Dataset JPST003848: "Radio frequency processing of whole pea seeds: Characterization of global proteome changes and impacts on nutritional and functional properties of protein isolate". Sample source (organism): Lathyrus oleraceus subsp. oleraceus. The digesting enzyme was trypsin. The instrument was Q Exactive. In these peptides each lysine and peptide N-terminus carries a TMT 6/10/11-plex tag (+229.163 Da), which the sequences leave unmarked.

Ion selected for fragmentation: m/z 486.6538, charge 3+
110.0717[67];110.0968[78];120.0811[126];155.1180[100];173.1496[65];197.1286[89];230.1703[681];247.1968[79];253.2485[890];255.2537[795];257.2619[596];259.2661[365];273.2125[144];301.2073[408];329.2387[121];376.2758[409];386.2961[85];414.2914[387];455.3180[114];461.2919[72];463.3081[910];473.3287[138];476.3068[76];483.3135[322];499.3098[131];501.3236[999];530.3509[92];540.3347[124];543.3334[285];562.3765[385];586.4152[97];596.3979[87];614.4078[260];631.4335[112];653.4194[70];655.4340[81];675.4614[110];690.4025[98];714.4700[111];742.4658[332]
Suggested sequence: QLALTVVQK (weak, 55%)
Neutral mass: 1456.940 Da
Peaks accounted for: 376.2758 y1, 655.4340 b4, 230.1703 intact tag